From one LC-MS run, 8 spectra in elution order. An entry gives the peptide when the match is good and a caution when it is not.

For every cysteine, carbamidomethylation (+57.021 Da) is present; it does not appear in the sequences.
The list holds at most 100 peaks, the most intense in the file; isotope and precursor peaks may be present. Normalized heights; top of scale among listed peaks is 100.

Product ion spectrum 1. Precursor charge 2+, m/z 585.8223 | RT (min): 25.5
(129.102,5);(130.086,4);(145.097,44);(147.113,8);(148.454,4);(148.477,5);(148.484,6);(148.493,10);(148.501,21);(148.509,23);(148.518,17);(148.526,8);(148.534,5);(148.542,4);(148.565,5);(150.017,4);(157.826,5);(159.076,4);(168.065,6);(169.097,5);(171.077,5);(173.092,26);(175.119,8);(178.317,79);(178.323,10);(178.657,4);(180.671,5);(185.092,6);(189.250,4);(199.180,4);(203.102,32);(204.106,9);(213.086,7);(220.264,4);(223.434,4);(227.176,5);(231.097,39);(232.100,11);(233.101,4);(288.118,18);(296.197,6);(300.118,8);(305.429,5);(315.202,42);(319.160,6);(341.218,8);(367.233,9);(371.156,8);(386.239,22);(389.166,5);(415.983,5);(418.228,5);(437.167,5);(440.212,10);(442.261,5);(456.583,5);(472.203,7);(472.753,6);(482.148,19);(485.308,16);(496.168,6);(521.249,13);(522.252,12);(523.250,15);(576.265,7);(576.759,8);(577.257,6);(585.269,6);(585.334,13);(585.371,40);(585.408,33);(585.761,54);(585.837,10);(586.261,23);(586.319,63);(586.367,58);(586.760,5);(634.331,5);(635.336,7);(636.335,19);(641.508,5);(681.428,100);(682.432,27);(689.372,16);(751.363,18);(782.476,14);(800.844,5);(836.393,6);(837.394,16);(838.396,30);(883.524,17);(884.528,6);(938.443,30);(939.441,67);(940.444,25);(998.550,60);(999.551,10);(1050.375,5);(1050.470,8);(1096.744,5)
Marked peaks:
| m/z | ion |
|---|---|
| 147.113 | y1 +K |
| 315.202 | y3 +PA |
| 386.239 | y4 +A |
| 485.308 | y5 +V |
| 681.428 | y7 +PV |
| 341.218 | y7^2 |
| 782.476 | y8 +T |
| 883.524 | y9 +T |
| 442.261 | y9^2 |
| 998.550 | y10 +D |
| 173.092 | b2 +TA |
| 288.118 | b3 +D |
| 389.166 | b4 +T |
| 129.102 | y1-H2O |
| 130.086 | y1-NH3 |
| 371.156 | b4-H2O |
| 472.203 | b5-H2O |
| 145.097 | a2 |
| 296.197 | internal-PVV |
| 367.233 | internal-PVVA |
| 682.432 | y7 M+1 |
| 884.528 | y9 M+1 |
| 999.551 | y10 M+1 |
Interpretation: TADTTPVVAPAK (confident, 99%)
Mods: none
Matched intensity: 30%
Cleavages seen: 8 of 11

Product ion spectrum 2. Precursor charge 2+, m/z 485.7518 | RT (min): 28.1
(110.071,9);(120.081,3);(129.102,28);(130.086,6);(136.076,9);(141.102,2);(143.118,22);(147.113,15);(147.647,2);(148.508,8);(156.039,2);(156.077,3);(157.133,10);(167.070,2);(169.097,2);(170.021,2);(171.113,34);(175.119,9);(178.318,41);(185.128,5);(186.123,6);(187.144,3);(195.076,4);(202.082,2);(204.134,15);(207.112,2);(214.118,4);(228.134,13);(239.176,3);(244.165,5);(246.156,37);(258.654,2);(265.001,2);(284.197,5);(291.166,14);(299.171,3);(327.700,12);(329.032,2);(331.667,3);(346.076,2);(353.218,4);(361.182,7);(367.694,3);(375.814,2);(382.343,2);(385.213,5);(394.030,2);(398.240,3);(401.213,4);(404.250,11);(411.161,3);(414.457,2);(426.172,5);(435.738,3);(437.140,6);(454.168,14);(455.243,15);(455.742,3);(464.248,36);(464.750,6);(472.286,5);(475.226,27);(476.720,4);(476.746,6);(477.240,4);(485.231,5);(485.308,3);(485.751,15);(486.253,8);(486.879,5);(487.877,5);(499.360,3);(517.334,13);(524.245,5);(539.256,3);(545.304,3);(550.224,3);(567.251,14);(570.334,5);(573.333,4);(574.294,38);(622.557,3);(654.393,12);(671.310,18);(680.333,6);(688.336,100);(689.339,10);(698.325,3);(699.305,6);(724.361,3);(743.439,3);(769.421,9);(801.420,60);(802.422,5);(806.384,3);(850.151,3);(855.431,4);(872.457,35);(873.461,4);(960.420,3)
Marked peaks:
| m/z | ion |
|---|---|
| 147.113 | y1 +K |
| 204.134 | y2 +G |
| 291.166 | y3 +S |
| 404.250 | y4 +L |
| 517.334 | y5 +L |
| 654.393 | y6 +H |
| 327.700 | y6^2 |
| 769.421 | y7 +D |
| 385.213 | y7^2 |
| 435.738 | y8^2 +T |
| 202.082 | b2 +[Carbamyl]-GT |
| 454.168 | b4 +DH |
| 567.251 | b5 +L |
| 680.333 | b6 +L |
| 129.102 | y1-H2O |
| 130.086 | y1-NH3 |
| 186.123 | y2-H2O |
| 331.667 | b6-H2O^2 |
| 806.384 | b8-H2O |
| 426.172 | a4 |
| 539.256 | a5 |
| 476.746 | precursor-H2O^2 |
| 477.240 | precursor-NH3^2 |
| 485.751 | precursor^2 |
| 110.071 | imm. H |
| 486.253 | precursor^2 M+1 |
Interpretation: [Carbamyl]-GTDHLLSGK (likely, 80%); alternatively anything else (unlikely, 20%)

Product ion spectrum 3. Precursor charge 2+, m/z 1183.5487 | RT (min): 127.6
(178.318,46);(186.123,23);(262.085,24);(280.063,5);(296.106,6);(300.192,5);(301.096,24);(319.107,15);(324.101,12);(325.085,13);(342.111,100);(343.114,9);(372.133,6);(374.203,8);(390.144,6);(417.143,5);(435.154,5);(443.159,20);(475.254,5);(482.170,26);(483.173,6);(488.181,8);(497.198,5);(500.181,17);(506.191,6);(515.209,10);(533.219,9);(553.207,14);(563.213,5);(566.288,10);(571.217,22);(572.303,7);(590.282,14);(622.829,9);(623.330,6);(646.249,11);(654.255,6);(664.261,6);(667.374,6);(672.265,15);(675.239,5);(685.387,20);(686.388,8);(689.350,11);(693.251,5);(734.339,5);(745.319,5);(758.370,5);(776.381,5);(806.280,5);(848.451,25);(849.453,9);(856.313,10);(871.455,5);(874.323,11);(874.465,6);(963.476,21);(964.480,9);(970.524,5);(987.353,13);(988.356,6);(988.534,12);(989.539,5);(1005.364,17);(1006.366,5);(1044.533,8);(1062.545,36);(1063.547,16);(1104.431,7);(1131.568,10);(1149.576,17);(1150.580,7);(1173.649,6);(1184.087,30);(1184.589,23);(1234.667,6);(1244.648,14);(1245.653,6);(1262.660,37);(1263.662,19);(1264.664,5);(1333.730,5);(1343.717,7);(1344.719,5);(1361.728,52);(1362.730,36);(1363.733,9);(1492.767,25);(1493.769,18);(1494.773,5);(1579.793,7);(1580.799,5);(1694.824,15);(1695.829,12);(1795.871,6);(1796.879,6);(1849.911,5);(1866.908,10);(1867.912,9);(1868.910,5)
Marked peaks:
| m/z | ion |
|---|---|
| 342.111 | y2 +CY |
| 443.159 | y3 +T |
| 500.181 | y4 +G |
| 1104.431 | y10 |
| 374.203 | b4 |
| 572.303 | b6 +PT |
| 685.387 | b7 +L |
| 848.451 | b8 +Y |
| 963.476 | b9 +N[Deamidated] |
| 1062.545 | b10 +V |
| 1149.576 | b11 +S |
| 1262.660 | b12 +L |
| 1866.908 | b18 |
| 324.101 | y2-H2O |
| 482.170 | y4-H2O |
| 667.374 | b7-H2O |
| 1044.533 | b10-H2O |
| 1131.568 | b11-H2O |
| 566.288 | b11-H2O^2 |
| 1244.648 | b12-H2O |
| 622.829 | b12-H2O^2 |
| 1234.667 | a12 |
| 300.192 | internal-VSL |
| 301.096 | internal-GTC-H2O |
| 319.107 | internal-GTC |
| 435.154 | internal-MSDT |
| 475.254 | internal-PTLY |
| 590.282 | internal-PTLYN[Deamidated] |
| 689.350 | internal-PTLYN[Deamidated]V |
| 343.114 | y2 M+1 |
| 483.173 | y4-H2O M+1 |
| 623.330 | b12-H2O^2 M+1 |
| 686.388 | b7 M+1 |
| 849.453 | b8 M+1 |
| 964.480 | b9 M+1 |
| 1063.547 | b10 M+1 |
| 1150.580 | b11 M+1 |
| 1245.653 | b12-H2O M+1 |
| 1263.662 | b12 M+1 |
| 1264.664 | b12 M+2 |
| 1867.912 | b18 M+1 |
| 1868.910 | b18 M+2 |
Interpretation: STGKPTLYN[Deamidated]VSLIMSDTGGTCY (confident, 99%)
Mods: deamidation on N9
Matched intensity: 49%
Cleavages seen: 11 of 21

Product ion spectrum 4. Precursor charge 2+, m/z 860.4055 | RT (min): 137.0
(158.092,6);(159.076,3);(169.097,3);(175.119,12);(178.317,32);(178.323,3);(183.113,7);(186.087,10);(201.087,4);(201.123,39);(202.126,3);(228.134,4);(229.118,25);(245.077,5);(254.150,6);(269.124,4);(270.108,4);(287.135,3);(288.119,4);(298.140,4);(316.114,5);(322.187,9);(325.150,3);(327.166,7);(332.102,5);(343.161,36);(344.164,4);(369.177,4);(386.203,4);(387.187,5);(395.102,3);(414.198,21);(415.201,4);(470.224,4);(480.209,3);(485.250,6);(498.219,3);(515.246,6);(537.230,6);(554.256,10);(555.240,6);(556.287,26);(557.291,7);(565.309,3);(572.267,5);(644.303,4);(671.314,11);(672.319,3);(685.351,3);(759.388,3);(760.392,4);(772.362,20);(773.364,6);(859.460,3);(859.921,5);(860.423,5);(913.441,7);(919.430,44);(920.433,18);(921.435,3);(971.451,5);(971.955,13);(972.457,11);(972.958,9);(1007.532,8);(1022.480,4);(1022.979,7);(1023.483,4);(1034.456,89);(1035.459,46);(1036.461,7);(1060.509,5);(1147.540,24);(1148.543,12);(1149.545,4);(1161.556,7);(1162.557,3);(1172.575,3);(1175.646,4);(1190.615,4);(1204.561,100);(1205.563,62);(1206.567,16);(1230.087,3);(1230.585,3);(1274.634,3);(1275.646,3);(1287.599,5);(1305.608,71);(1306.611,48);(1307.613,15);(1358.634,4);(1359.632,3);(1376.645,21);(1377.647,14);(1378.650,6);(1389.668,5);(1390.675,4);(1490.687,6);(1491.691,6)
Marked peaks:
| m/z | ion |
|---|---|
| 175.119 | y1 +R |
| 322.187 | y2 +F |
| 485.250 | y3 +Y |
| 556.287 | y4 +A |
| 671.314 | y5 +D |
| 772.362 | y6 +T |
| 919.430 | y7 +F |
| 1034.456 | y8 +D |
| 1147.540 | y9 +I |
| 1204.561 | y10 +G |
| 1305.608 | y11 +T |
| 1376.645 | y12 +A |
| 1490.687 | y13 +N |
| 229.118 | b2 +DL |
| 343.161 | b3 +N |
| 414.198 | b4 +A |
| 515.246 | b5 +T |
| 572.267 | b6 +G |
| 685.351 | b7 +I |
| 158.092 | y1-NH3 |
| 1287.599 | y11-H2O |
| 644.303 | y11-H2O^2 |
| 1358.634 | y12-H2O |
| 325.150 | b3-H2O |
| 498.219 | b5-NH3 |
| 554.256 | b6-H2O |
| 555.240 | b6-NH3 |
| 201.123 | a2 |
| 386.203 | a4 |
| 159.076 | internal-TG |
| 186.087 | internal-NA |
| 228.134 | internal-LN |
| 269.124 | internal-NAT-H2O |
| 270.108 | internal-TDA-H2O |
| 287.135 | internal-NAT |
| 288.119 | internal-TDA |
| 387.187 | internal-TGID |
| 202.126 | a2 M+1 |
| 344.164 | b3 M+1 |
| 415.201 | b4 M+1 |
| 557.291 | y4 M+1 |
| 672.319 | y5 M+1 |
| 773.364 | y6 M+1 |
| 920.433 | y7 M+1 |
| 921.435 | y7 M+2 |
| 1035.459 | y8 M+1 |
| 1036.461 | y8 M+2 |
| 1148.543 | y9 M+1 |
| 1149.545 | y9 M+2 |
| 1205.563 | y10 M+1 |
| 1206.567 | y10 M+2 |
| 1306.611 | y11 M+1 |
| 1307.613 | y11 M+2 |
| 1359.632 | y12-H2O M+1 |
| 1377.647 | y12 M+1 |
| 1378.650 | y12 M+2 |
| 1491.691 | y13 M+1 |
Interpretation: DLNATGIDFTDAYFR as its M+1 isotope (confident, 99%)
Mods: none
Matched intensity: 80%
Cleavages seen: 13 of 14

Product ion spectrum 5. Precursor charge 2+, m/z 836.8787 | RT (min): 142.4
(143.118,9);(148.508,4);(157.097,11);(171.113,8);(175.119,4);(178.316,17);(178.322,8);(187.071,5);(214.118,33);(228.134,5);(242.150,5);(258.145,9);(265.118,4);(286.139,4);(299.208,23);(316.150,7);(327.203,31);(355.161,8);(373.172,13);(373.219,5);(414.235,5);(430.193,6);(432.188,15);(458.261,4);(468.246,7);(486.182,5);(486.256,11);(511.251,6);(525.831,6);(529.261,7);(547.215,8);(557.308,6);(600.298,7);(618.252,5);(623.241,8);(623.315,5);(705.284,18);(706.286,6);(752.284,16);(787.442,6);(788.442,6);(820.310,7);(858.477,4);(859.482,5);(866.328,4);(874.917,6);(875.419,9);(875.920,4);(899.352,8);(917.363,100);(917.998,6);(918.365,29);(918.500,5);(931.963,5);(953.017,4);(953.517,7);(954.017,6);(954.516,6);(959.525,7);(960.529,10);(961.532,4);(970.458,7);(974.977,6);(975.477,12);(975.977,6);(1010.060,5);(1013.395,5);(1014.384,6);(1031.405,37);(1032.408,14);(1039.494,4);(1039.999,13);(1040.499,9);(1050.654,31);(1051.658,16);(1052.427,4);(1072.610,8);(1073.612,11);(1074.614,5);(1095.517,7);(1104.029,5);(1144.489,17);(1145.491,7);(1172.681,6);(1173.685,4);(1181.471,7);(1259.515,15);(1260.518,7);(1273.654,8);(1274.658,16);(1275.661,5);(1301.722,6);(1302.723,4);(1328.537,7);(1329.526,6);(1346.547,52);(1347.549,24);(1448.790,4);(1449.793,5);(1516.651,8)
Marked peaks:
| m/z | ion |
|---|---|
| 432.188 | y3 +HEF |
| 547.215 | y4 +D |
| 618.252 | y5 +A |
| 705.284 | y6 +S |
| 820.310 | y7 +D |
| 917.363 | y8 +P |
| 1031.405 | y9 +N |
| 1144.489 | y10 +L |
| 1259.515 | y11 +D |
| 1346.547 | y12 +S |
| 1516.651 | y14 +GI |
| 157.097 | b1 +[Carbamyl]-L |
| 214.118 | b2 +G |
| 327.203 | b3 +I |
| 414.235 | b4 +S |
| 529.261 | b5 +D |
| 899.352 | y8-H2O |
| 1013.395 | y9-H2O |
| 1014.384 | y9-NH3 |
| 1328.537 | y12-H2O |
| 511.251 | b5-H2O |
| 299.208 | a3 |
| 143.118 | internal-GI-CO |
| 171.113 | internal-GI |
| 187.071 | internal-AD |
| 228.134 | internal-LN |
| 258.145 | internal-GIS |
| 316.150 | internal-ISD |
| 373.172 | internal-GISD |
| 430.193 | internal-SDLN |
| 486.182 | internal-PDSAD |
| 623.241 | internal-PDSADH |
| 706.286 | y6 M+1 |
| 918.365 | y8 M+1 |
| 1032.408 | y9 M+1 |
| 1145.491 | y10 M+1 |
| 1260.518 | y11 M+1 |
| 1347.549 | y12 M+1 |
Interpretation: [Carbamyl]-LGISDLNPDSADHEF (probable, 85%); alternatively anything else (unlikely, 15%)
Mods: carbamylation on the N-terminus
Matched intensity: 57%
Cleavages seen: 12 of 14

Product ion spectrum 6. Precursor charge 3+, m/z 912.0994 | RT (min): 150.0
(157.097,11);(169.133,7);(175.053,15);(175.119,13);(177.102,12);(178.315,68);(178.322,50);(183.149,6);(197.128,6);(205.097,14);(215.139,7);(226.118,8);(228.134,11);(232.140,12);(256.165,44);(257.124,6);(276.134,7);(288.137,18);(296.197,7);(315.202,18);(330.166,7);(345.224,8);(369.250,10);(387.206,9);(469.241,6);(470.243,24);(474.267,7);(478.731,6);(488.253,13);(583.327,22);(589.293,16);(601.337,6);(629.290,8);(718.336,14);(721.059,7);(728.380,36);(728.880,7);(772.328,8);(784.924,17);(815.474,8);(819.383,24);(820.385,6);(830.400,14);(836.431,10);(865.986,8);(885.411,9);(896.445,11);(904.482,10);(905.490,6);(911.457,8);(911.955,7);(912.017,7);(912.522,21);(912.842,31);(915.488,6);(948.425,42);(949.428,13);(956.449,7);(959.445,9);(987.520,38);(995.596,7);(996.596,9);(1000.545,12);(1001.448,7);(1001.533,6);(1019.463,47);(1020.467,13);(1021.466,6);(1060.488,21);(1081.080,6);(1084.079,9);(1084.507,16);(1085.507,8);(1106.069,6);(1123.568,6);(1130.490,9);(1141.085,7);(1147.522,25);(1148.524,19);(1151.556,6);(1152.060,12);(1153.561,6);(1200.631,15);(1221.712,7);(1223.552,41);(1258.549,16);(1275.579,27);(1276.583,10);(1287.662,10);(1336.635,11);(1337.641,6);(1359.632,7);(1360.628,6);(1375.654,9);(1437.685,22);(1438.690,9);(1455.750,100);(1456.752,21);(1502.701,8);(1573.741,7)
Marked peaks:
| m/z | ion |
|---|---|
| 175.119 | y1 +R |
| 232.140 | y2 +G |
| 345.224 | y3 +L |
| 474.267 | y4 +E |
| 589.293 | y5 +D |
| 718.336 | y6 +E |
| 819.383 | y7 +T |
| 948.425 | y8 +E |
| 1019.463 | y9 +A |
| 1147.522 | y10 +Q |
| 1275.579 | y11 +Q |
| 1502.701 | y14 +GAV |
| 1573.741 | y15 +A |
| 205.097 | b2 +GF |
| 276.134 | b3 +A |
| 1359.632 | b14 |
| 1001.448 | y9-H2O |
| 1130.490 | y10-NH3 |
| 1258.549 | y11-NH3 |
| 629.290 | y11-H2O^2 |
| 177.102 | a2 |
| 226.118 | internal-APG |
| 228.134 | internal-GAV |
| 820.385 | y7 M+1 |
| 949.428 | y8 M+1 |
| 1020.467 | y9 M+1 |
| 1021.466 | y9 M+2 |
| 1148.524 | y10 M+1 |
| 1276.583 | y11 M+1 |
| 1360.628 | b14 M+1 |
Interpretation: GFAPGELCSQIAGAVQQAETEDELGR as its M+1 isotope (confident, 99%)
Mods: only the fixed ones
Matched intensity: 29%
Cleavages seen: 16 of 25

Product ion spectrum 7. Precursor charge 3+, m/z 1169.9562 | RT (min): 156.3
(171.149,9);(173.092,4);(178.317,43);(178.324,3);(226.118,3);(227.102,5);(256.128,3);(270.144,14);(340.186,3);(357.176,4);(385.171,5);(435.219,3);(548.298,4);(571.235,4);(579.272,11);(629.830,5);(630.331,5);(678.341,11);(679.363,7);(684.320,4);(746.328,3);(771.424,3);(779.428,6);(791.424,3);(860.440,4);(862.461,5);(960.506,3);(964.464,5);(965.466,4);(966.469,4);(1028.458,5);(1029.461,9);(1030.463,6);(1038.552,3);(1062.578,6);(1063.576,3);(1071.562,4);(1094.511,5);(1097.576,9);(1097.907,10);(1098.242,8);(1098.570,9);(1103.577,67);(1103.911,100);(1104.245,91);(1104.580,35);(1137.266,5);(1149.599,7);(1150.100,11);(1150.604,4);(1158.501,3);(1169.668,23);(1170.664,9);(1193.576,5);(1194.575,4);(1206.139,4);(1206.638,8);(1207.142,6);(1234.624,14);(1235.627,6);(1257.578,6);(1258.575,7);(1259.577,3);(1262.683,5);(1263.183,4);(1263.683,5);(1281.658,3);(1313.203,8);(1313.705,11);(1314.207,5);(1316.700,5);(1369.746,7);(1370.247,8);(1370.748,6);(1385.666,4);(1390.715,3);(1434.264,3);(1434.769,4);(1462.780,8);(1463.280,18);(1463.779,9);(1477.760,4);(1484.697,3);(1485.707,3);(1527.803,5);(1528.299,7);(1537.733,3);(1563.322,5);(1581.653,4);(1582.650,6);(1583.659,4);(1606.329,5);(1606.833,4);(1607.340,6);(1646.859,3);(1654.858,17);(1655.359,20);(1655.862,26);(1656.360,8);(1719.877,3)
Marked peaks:
| m/z | ion |
|---|---|
| 435.219 | y5 |
| 579.272 | y7 +GS |
| 678.341 | y8 +V |
| 791.424 | y9 +I |
| 862.461 | y10 +A |
| 1062.578 | y12 +SL |
| 1234.624 | y14 +GD |
| 1149.599 | y23^2 |
| 1206.139 | y24^2 +L |
| 1262.683 | y25^2 +I |
| 1313.203 | y26^2 +T |
| 1369.746 | y27^2 +L |
| 1434.264 | y28^2 +E |
| 1462.780 | y29^2 +G |
| 1606.329 | y32^2 +SAE |
| 1654.858 | y33^2 +P |
| 1103.577 | y33^3 |
| 171.149 | a2 |
| 256.128 | internal-PSA |
| 357.176 | internal-ELN |
| 385.171 | internal-PSAE |
| 571.235 | internal-PSAEGE |
| 1063.576 | y12 M+1 |
| 1103.911 | y33^3 M+1 |
| 1104.245 | y33^3 M+2 |
| 1104.580 | y33^3 M+3 |
| 1150.100 | y23^2 M+1 |
| 1150.604 | y23^2 M+2 |
| 1206.638 | y24^2 M+1 |
| 1207.142 | y24^2 M+2 |
| 1235.627 | y14 M+1 |
| 1263.183 | y25^2 M+1 |
| 1263.683 | y25^2 M+2 |
| 1313.705 | y26^2 M+1 |
| 1314.207 | y26^2 M+2 |
| 1370.247 | y27^2 M+1 |
| 1370.748 | y27^2 M+2 |
| 1434.769 | y28^2 M+1 |
| 1463.280 | y29^2 M+1 |
| 1463.779 | y29^2 M+2 |
| 1606.833 | y32^2 M+1 |
| 1607.340 | y32^2 M+2 |
| 1655.359 | y33^2 M+1 |
| 1655.862 | y33^2 M+2 |
| 1656.360 | y33^2 M+3 |
Interpretation: VVPSAEGELTILHELSLELNKGDSLAIVGSSGSGK as its M+1 isotope (possible, 60%); alternatively VVPSAEGELTILHELSLELN[Deamidated]KGDSLAIVGSSGSGK (unlikely, 20%); alternatively anything else (unlikely, 20%)
The 1 Da shift has two readings: isotope or deamidation.

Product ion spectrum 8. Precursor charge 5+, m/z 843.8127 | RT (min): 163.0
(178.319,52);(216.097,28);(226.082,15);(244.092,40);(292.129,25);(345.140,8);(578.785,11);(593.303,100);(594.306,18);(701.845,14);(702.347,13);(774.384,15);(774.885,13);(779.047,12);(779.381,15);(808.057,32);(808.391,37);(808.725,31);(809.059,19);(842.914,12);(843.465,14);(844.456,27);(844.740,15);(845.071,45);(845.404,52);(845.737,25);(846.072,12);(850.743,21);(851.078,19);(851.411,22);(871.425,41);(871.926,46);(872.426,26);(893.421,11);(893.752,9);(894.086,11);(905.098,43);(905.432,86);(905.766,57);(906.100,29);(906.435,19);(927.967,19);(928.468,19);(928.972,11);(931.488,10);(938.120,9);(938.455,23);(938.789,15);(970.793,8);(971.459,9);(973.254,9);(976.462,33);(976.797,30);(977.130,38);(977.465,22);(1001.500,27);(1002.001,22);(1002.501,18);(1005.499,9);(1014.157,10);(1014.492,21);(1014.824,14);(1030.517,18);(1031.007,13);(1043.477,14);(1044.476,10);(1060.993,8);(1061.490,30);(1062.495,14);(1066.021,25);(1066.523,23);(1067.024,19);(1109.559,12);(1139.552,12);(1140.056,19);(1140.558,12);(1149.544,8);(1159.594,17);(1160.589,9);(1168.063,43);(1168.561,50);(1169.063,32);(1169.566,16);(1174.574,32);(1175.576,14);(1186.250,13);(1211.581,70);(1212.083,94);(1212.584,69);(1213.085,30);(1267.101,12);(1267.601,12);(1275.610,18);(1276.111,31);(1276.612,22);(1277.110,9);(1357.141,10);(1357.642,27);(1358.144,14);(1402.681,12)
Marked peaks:
| m/z | ion |
|---|---|
| 593.303 | y5 |
| 1005.499 | y9 |
| 774.384 | y14^2 |
| 871.425 | y16^2 +GH |
| 927.967 | y17^2 +I |
| 1001.500 | y18^2 +F |
| 1066.021 | y19^2 +E |
| 1139.552 | y20^2 +F |
| 1168.063 | y21^2 +G |
| 779.047 | y21^3 |
| 1211.581 | y22^2 +S |
| 808.057 | y22^3 |
| 1275.610 | y23^2 +Q |
| 850.743 | y23^3 |
| 1357.141 | y24^2 +Y |
| 905.098 | y24^3 |
| 938.120 | y25^3 +V |
| 976.462 | y26^3 +D |
| 1014.157 | y27^3 +I |
| 244.092 | b2 +NE |
| 345.140 | b3 +T |
| 1061.490 | b10 |
| 1174.574 | b11 +L |
| 1402.681 | b13 +ID |
| 701.845 | b13^2 |
| 1014.492 | b27^3 |
| 1267.101 | y23-NH3^2 |
| 226.082 | b2-H2O |
| 1043.477 | b10-H2O |
| 578.785 | b11-H2O^2 |
| 216.097 | a2 |
| 292.129 | internal-YQ |
| 594.306 | y5 M+1 |
| 702.347 | b13^2 M+1 |
| 774.885 | y14^2 M+1 |
| 779.381 | y21^3 M+1 |
| 808.391 | y22^3 M+1 |
| 808.725 | y22^3 M+2 |
| 809.059 | y22^3 M+3 |
| 851.078 | y23^3 M+1 |
| 851.411 | y23^3 M+2 |
| 871.926 | y16^2 M+1 |
| 872.426 | y16^2 M+2 |
| 905.432 | y24^3 M+1 |
| 905.766 | y24^3 M+2 |
| 906.100 | y24^3 M+3 |
| 928.468 | y17^2 M+1 |
| 928.972 | y17^2 M+2 |
| 938.455 | y25^3 M+1 |
| 938.789 | y25^3 M+2 |
| 976.797 | y26^3 M+1 |
| 977.130 | y26^3 M+2 |
| 977.465 | y26^3 M+3 |
| 1002.001 | y18^2 M+1 |
| 1002.501 | y18^2 M+2 |
| 1014.824 | b27^3 M+1 |
| 1044.476 | b10-H2O M+1 |
| 1062.495 | b10 M+1 |
| 1066.523 | y19^2 M+1 |
| 1067.024 | y19^2 M+2 |
| 1140.056 | y20^2 M+1 |
| 1140.558 | y20^2 M+2 |
| 1168.561 | y21^2 M+1 |
| 1169.063 | y21^2 M+2 |
| 1169.566 | y21^2 M+3 |
| 1175.576 | b11 M+1 |
| 1212.083 | y22^2 M+1 |
| 1212.584 | y22^2 M+2 |
| 1213.085 | y22^2 M+3 |
| 1267.601 | y23-NH3^2 M+1 |
| 1276.111 | y23^2 M+1 |
| 1276.612 | y23^2 M+2 |
| 1277.110 | y23^2 M+3 |
| 1357.642 | y24^2 M+1 |
| 1358.144 | y24^2 M+2 |
Interpretation: NETADKPFGTLIDVYQSGFEFIGHSMRPAPLSDPSSFR as its M+1 isotope (confident, 98%)
Mods: none
Matched intensity: 82%
Cleavages seen: 19 of 37

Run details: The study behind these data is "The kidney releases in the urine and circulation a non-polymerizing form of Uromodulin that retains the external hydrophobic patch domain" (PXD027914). Sample conditions: organism: Homo sapiens; method: Orbitrap Fusion Lumos, trypsin digest, EThcD. Proteins were digested with trypsin. Dissociation method: HCD.